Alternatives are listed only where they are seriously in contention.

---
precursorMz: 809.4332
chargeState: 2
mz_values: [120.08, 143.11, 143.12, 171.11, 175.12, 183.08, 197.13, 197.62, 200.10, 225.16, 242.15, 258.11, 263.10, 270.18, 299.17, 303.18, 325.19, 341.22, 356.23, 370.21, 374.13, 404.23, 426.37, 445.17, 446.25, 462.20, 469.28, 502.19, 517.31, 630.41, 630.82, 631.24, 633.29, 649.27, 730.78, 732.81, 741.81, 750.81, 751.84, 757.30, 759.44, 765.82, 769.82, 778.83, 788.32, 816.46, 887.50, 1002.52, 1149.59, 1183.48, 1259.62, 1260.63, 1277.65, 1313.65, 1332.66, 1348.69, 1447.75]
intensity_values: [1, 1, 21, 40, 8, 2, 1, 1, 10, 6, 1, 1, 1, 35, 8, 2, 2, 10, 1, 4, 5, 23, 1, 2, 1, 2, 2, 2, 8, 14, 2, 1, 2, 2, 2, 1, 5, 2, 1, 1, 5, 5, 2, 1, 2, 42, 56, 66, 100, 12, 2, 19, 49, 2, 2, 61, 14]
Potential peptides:
1. AVVAQFDAGELITQR (99%)
Modifications: none | Elemental formula: C71H116N20O23 | Precursor mass error: -0.2 ppm | Intensity explained: 86% | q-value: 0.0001 | Measured neutral mass: 1616.852 Da | Order taken from the database: A1-V2, E10-L11
Assigned peaks: 120.08: Imm-F, 143.12: a2+, 171.11: b2+, 175.12: y1+, 200.10: AQ internal, 258.11: AGE internal, 263.10: FD internal, 270.18: b3+, 299.17: VAQ internal, 303.18: y2+, 341.22: b4+, 404.23: y3+, 462.20: AQFD internal, 469.28: b5+, 517.31: y4+, 630.82: y11-NH3++, 759.44: y6+, 816.46: y7+, 887.50: y8+, 1002.52: y9+, 1149.59: y10+, 1260.63: y11-NH3+, 1277.65: y11+, 1348.69: y12+, 1447.75: y13+

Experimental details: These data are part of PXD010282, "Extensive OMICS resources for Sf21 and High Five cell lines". Species in the dataset: Spodoptera frugiperda and Trichoplusia ni. Sample details: strain: High Five; material: cells; extract: tryptic peptides, high pH reversed-phase prefractionated; method: MaxQuant Andromeda peak list, HCD FTMS. The peptides result from digestion with trypsin. Where isotope peaks gave a fragment's charge, it was converted to its singly charged m/z.